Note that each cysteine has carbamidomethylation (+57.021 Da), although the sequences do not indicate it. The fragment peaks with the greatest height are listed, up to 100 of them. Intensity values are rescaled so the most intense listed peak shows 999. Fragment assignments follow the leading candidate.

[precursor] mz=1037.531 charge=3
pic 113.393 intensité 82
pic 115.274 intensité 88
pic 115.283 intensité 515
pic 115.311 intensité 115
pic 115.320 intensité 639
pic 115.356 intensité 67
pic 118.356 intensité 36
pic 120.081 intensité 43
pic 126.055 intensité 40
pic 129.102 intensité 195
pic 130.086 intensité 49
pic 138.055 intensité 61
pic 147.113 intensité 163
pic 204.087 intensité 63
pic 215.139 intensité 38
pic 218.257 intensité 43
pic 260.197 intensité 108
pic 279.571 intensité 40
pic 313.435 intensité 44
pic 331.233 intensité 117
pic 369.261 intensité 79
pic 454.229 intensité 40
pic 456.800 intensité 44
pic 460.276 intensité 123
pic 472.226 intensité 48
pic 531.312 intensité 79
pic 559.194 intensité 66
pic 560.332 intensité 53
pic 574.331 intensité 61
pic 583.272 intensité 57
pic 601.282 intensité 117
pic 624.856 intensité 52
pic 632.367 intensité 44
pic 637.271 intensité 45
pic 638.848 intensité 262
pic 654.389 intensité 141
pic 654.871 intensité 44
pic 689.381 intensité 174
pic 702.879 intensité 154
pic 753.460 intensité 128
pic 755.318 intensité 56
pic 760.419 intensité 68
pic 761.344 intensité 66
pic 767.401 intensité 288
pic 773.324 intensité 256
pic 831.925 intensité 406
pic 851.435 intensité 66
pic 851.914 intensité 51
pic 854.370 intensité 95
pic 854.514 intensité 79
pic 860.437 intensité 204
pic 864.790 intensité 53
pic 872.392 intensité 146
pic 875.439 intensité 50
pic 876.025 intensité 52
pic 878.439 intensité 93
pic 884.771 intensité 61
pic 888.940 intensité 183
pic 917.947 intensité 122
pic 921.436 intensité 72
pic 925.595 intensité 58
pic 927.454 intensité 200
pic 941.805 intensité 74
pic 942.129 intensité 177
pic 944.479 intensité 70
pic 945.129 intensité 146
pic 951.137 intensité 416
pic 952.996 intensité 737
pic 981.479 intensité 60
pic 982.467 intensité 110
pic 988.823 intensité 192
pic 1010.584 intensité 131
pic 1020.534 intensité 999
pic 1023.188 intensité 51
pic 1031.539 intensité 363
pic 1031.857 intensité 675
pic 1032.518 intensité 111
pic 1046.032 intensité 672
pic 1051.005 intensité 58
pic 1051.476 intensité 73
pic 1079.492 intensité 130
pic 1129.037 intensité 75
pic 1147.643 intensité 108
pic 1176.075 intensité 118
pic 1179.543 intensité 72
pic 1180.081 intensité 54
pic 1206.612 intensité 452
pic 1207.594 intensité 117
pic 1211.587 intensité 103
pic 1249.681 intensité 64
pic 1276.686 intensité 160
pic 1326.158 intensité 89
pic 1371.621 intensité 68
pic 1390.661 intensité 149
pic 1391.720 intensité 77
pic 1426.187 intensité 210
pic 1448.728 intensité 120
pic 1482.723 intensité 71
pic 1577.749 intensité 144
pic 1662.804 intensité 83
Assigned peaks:
y1 +K 147.113
y2 +I 260.197
y3 +A 331.233
y4 +E 460.276
y5 +A 531.312
y6 +T 632.367
y7 +G 689.381
y8 +A 760.419
y10 +PY 1020.534
y11 +W 1206.612
y13 +GK 1391.720
y14 +G 1448.728
y17²⁺ +QEE 917.947
y18²⁺ +E 982.467
y19²⁺ +H 1051.005
y21²⁺ +VG 1129.037
b3 +VLR 369.261
b6 +GVE 654.389
b7 +V 753.460
b8 +T 854.514
b10 +VG 1010.584
b11 +H 1147.643
b11²⁺ 574.331
b12 +E 1276.686
b12²⁺ 638.848
b13²⁺ +Q 702.879
b14²⁺ +E 767.401
b15²⁺ +E 831.925
b16²⁺ +G 860.437
b17²⁺ +G 888.940
b18²⁺ +K 952.996
b19²⁺ +W 1046.032
b21²⁺ +PY 1176.075
b22²⁺ +A 1211.587
b25²⁺ +GTA 1326.158
b26²⁺ +E 1390.661
b27²⁺ +A 1426.187
b28²⁺ +I 1482.723
y1-H2O 129.102
y1-NH3 130.086
b16-H2O²⁺ 851.435
b16-NH3²⁺ 851.914
b18-NH3²⁺ 944.479
parent-H2O³⁺ 1031.539
parent-NH3³⁺ 1031.857
Peptide candidates:
1. VLRGVEVTVGHEQEEGGKWPYAGTAEAIK: very high
Calculated mass: 3109.5833 Da; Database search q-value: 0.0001; Source protein: Glutamine amidotransferase-like class 1 domain-containing protein 3, mitochondrial (GATD3, P0DPI2); Organism: Homo sapiens; Neutral mass: 3109.571 Da; Residues the ladder does not order: V1-R3, G4-E6, V9-G10, P20-Y21

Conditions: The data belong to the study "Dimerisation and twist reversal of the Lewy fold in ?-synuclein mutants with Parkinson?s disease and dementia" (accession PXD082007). Taxon: Homo sapiens. Sarkosyl-insoluble pellets dissolved in hexafluoroisopropanol, dried, reduced/alkylated in urea, digested with Lys-C then trypsin, desalted on C18/Poros R3 stage tips; label-free LC-MS/MS on Q Exactive Plus Orbitrap. Recorded for this sample: material: brain; extract: sarkosyl-insoluble fraction; method: label-free LC-MS/MS, Q Exactive Plus. Proteins were proteolysed with trypsin. Precursor fragmentation: HCD.